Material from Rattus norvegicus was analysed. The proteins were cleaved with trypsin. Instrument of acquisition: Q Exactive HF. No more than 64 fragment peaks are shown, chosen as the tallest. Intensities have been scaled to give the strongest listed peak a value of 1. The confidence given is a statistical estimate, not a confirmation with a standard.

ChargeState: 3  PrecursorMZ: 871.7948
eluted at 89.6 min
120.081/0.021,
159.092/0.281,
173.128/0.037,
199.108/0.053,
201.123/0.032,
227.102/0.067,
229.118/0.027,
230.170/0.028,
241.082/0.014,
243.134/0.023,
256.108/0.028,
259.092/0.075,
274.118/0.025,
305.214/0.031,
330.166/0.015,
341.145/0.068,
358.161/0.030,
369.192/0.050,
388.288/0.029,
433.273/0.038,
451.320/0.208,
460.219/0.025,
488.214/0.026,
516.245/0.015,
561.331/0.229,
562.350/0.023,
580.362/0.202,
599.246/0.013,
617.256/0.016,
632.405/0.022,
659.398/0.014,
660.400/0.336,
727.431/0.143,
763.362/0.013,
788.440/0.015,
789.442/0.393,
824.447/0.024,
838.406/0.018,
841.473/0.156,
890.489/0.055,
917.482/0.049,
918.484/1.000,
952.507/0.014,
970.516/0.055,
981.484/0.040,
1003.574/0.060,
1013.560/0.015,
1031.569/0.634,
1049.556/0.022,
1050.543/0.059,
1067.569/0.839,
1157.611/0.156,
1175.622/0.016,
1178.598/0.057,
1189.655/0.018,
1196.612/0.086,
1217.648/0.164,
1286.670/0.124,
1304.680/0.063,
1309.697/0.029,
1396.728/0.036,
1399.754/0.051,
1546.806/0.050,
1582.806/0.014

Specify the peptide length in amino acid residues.
17 residues long.

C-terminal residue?
Lysine [K].

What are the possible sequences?
(+304.21)-GAQVEEIWSLEPENFEK(+304.21), 99%

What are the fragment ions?
918.484	b6
1067.569	y6
1031.569	b7
789.442	b5
660.400	b4
159.092	immonium W
561.331	b3
451.320	y1
580.362	y2
1217.648	b8
841.473	y4
727.431	y3
1286.670	b9-18
1196.612	y7
259.092	int. EE
341.145	int. PEN
227.102	int. EP
1304.680	b9
1003.574	a7
1050.543	y6-17
1178.598	y7-18
890.489	a6
970.516	y5
199.108	int. EP-28
1399.754	b10-18
1546.806	b11
433.273	b2
173.128	int. SL-28
1396.728	y9
201.123	int. SL
305.214	tag ion
358.161	int. VEE
1309.697	y8
256.108	int. WS-18
229.118	int. VE
488.214	int. PENF
274.118	int. WS
824.447	y4-17
243.134	int. EI
562.350	y2-18
1049.556	y6-18
632.405	a4
120.081	immonium F
1189.655	a8
617.256	int. PENFE
330.166	int. SLE
516.245	int. EIWS
1013.560	b7-18
952.507	y5-18
241.082	int. EE-18
1582.806	y10

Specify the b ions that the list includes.
b2, b3, b4, b5, b6, b7, b8, b9 and b11.

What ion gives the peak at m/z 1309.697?
The peak at m/z 1309.697 is y8: the last 8 residues (LEPENFEK), charge 1+.

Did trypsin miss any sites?
Zero.